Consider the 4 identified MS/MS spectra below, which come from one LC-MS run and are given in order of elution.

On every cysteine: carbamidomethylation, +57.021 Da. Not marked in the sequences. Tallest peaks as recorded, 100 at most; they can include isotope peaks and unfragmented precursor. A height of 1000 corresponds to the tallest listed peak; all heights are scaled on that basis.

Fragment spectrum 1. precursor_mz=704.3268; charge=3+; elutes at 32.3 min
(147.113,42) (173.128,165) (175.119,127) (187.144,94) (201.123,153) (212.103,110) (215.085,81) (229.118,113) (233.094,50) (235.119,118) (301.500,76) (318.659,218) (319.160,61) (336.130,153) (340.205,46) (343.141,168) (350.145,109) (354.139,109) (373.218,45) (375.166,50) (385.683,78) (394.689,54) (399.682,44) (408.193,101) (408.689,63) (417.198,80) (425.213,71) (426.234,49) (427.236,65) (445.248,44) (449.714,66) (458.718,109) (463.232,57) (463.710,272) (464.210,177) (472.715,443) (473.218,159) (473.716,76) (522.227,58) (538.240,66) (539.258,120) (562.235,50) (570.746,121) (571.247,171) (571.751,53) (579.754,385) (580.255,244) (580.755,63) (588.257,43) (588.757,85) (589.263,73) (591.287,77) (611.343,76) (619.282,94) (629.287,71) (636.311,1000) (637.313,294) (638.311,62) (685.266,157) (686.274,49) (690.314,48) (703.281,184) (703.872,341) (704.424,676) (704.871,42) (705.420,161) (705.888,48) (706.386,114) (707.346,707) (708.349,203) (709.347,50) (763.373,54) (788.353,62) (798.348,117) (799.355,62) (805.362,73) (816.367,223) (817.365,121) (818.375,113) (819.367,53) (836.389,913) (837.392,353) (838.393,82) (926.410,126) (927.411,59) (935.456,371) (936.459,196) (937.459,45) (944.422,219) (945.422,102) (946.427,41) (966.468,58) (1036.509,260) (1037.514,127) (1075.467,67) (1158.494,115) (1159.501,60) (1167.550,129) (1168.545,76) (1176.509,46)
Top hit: ESHPHDIQMTVEAPNYSR
P(correct): 99%
Other contenders: -
Monoisotopic mass: 2109.9538 Da
Peak labels: 175.119 is y1, 425.213 is y3, 539.258 is y4, 636.311 is y5, 318.659 is y5²⁺, 707.346 is y6, 836.389 is y7, 935.456 is y8, 1036.509 is y9, 1167.550 is y10, 354.139 is b3, 588.257 is b5, 816.367 is b7, 408.689 is b7²⁺, 944.422 is b8, 472.715 is b8²⁺, 1075.467 is b9, 538.240 is b9²⁺, 1176.509 is b10, 588.757 is b10²⁺, 408.193 is y3-NH3, 522.227 is y4-NH3, 619.282 is y5-NH3, 690.314 is y6-NH3, 819.367 is y7-NH3, 336.130 is b3-H2O, 685.266 is b6-H2O, 343.141 is b6-H2O²⁺, 798.348 is b7-H2O, 399.682 is b7-H2O²⁺, 926.410 is b8-H2O, 463.710 is b8-H2O²⁺, 1158.494 is b10-H2O, 579.754 is b10-H2O²⁺, 629.287 is b11-H2O²⁺, 173.128 is internal TV-CO, 201.123 is internal TV, 212.103 is internal PN, 215.085 is internal MT-H2O, 229.118 is internal DI, 233.094 is internal MT, 235.119 is internal HP, 350.145 is internal PHD, 375.166 is internal PNY, 463.232 is internal PHDI, 591.287 is internal PHDIQ, 319.160 is y5²⁺+i, 464.210 is b8-H2O²⁺+i, 473.218 is b8²⁺+i, 473.716 is b8²⁺+2i, 580.255 is b10-H2O²⁺+i, 580.755 is b10-H2O²⁺+2i, 589.263 is b10²⁺+i, 637.313 is y5+i, 638.311 is y5+2i, 686.274 is b6-H2O+i, 708.349 is y6+i, 709.347 is y6+2i, 799.355 is b7-H2O+i, 817.365 is b7+i, 818.375 is b7+2i, 837.392 is y7+i, 838.393 is y7+2i, 927.411 is b8-H2O+i, 936.459 is y8+i, 937.459 is y8+2i, 945.422 is b8+i, 946.427 is b8+2i, 1037.514 is y9+i, 1159.501 is b10-H2O+i, 1168.545 is y10+i

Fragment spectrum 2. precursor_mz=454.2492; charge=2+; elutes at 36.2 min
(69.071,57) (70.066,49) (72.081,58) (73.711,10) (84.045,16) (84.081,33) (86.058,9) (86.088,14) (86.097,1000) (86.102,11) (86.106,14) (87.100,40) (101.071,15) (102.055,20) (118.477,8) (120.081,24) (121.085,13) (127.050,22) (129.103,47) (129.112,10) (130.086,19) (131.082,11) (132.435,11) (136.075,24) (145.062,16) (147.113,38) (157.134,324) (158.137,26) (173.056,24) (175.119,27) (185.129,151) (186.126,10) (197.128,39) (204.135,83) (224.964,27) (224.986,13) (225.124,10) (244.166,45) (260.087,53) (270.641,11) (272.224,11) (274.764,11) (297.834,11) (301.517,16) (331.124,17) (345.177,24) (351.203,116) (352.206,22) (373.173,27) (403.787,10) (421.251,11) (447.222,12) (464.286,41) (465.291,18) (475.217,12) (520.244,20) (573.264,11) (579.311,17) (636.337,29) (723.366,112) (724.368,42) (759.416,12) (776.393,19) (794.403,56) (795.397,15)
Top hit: IASGDLFGK
P(correct): 99%
Other contenders: -
Monoisotopic mass: 906.4811 Da
Peak labels: 147.113 is y1, 204.135 is y2, 351.203 is y3, 464.286 is y4, 579.311 is y5, 636.337 is y6, 723.366 is y7, 794.403 is y8, 185.129 is b2, 129.103 is y1-H2O, 130.086 is y1-NH3, 776.393 is y8-H2O, 157.134 is a2, 244.166 is a3, 127.050 is internal SG-H2O, 145.062 is internal SG, 173.056 is internal GD, 260.087 is internal SGD, 331.124 is internal ASGD, 373.173 is internal SGDL, 84.081 is Imm-K-NH3, 86.097 is Imm-L/I, 120.081 is Imm-F, 87.100 is Imm-L/I+i, 158.137 is a2+i, 352.206 is y3+i, 465.291 is y4+i, 724.368 is y7+i

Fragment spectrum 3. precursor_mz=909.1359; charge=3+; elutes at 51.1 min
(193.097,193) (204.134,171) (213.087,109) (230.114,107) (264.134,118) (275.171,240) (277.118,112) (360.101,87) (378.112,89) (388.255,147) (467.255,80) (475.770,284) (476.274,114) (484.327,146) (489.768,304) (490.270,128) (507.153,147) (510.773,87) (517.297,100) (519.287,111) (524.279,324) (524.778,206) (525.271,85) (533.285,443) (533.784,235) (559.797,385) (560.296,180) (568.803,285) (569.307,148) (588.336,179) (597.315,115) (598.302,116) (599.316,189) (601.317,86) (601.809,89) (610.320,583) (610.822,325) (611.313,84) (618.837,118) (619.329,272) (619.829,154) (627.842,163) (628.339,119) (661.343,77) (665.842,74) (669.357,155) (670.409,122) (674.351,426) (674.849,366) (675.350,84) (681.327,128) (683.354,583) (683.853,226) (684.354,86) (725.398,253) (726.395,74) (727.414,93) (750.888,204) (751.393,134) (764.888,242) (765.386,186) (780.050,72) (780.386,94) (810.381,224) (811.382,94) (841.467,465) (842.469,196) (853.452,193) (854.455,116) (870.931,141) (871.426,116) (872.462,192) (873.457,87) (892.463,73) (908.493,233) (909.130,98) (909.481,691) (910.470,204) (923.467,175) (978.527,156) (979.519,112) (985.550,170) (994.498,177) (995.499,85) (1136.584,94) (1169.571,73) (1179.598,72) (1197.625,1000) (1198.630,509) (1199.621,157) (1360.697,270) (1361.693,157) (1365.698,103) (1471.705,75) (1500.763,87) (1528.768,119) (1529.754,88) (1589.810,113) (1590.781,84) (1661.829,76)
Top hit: RLTIWGNHSATQYPDIFHAEIAGK
P(correct): 99%
Other contenders: -
Monoisotopic mass: 2724.3772 Da
Peak labels: 204.134 is y2, 275.171 is y3, 388.255 is y4, 517.297 is y5, 588.336 is y6, 725.398 is y7, 872.462 is y8, 985.550 is y9, 1197.625 is y11, 599.316 is y11²⁺, 1360.697 is y12, 1589.810 is y14, 484.327 is b4, 670.409 is b5, 841.467 is b7, 978.527 is b8, 489.768 is b8²⁺, 533.285 is b9²⁺, 1136.584 is b10, 568.803 is b10²⁺, 619.329 is b11²⁺, 1365.698 is b12, 683.354 is b12²⁺, 1528.768 is b13, 764.888 is b13²⁺, 870.931 is b15²⁺, 1169.571 is b20²⁺, 1471.705 is y13-NH3, 524.279 is b9-H2O²⁺, 559.797 is b10-H2O²⁺, 610.320 is b11-H2O²⁺, 674.351 is b12-H2O²⁺, 1500.763 is a13, 909.130 is prec³⁺, 213.087 is internal PD, 230.114 is internal TQ, 490.270 is b8²⁺+i, 524.778 is b9-H2O²⁺+i, 533.784 is b9²⁺+i, 560.296 is b10-H2O²⁺+i, 569.307 is b10²⁺+i, 610.822 is b11-H2O²⁺+i, 619.829 is b11²⁺+i, 674.849 is b12-H2O²⁺+i, 675.350 is b12-H2O²⁺+2i, 683.853 is b12²⁺+i, 684.354 is b12²⁺+2i, 726.395 is y7+i, 765.386 is b13²⁺+i, 842.469 is b7+i, 871.426 is b15²⁺+i, 1198.630 is y11+i, 1361.693 is y12+i

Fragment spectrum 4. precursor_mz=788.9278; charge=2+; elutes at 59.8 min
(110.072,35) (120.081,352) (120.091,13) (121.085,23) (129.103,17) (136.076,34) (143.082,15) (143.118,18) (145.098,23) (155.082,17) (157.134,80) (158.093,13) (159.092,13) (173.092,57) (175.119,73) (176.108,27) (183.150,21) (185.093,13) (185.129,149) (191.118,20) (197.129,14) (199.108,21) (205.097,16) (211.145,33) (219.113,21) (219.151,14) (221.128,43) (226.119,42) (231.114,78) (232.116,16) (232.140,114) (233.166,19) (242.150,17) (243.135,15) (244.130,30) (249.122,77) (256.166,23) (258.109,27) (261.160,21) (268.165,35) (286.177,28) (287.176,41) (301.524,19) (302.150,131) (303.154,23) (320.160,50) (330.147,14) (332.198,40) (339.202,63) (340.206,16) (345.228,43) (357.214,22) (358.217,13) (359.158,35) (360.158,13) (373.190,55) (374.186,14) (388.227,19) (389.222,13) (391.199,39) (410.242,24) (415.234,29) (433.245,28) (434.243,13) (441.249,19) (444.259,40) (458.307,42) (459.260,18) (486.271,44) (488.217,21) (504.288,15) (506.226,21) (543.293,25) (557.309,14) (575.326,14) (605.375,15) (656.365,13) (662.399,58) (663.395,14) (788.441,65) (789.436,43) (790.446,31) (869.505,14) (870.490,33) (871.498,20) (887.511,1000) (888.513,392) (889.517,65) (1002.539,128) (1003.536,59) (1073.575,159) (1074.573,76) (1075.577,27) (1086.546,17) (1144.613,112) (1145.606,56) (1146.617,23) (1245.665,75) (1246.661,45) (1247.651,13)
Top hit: LAFTAADPQGFLIGR
P(correct): 99%
Other contenders: -
Monoisotopic mass: 1575.8409 Da
Peak labels: 175.119 is y1, 232.140 is y2, 345.228 is y3, 458.307 is y4, 605.375 is y5, 662.399 is y6, 887.511 is y8, 444.259 is y8²⁺, 1002.539 is y9, 1073.575 is y10, 1144.613 is y11, 1245.665 is y12, 185.129 is b2, 332.198 is b3, 433.245 is b4, 575.326 is b6, 158.093 is y1-NH3, 870.490 is y8-NH3, 415.234 is b4-H2O, 486.271 is b5-H2O, 557.309 is b6-H2O, 157.134 is a2, 143.082 is internal AA, 145.098 is internal TA-CO, 155.082 is internal TA-H2O, 173.092 is internal TA, 191.118 is internal AF-CO, 205.097 is internal GF, 219.113 is internal AF, 221.128 is internal FT-CO, 226.119 is internal PQ, 231.114 is internal FT-H2O, 233.166 is internal FL-CO, 244.130 is internal TAA, 249.122 is internal FT, 258.109 is internal AAD, 261.160 is internal FL, 302.150 is internal AFT-H2O, 320.160 is internal AFT, 359.158 is internal TAAD, 391.199 is internal AFTA, 543.293 is internal PQGFL, 120.081 is Imm-F, 121.085 is Imm-F+i, 232.116 is internal FT-H2O+i, 303.154 is internal AFT-H2O+i, 360.158 is internal TAAD+i, 871.498 is y8-NH3+i, 888.513 is y8+i, 889.517 is y8+2i, 1003.536 is y9+i, 1074.573 is y10+i, 1075.577 is y10+2i, 1246.661 is y12+i

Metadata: Sample: Streptomyces peucetius subsp. caesius. The enzyme used for digestion was trypsin. Mass spectrometer Q Exactive HF, fragmentation HCD.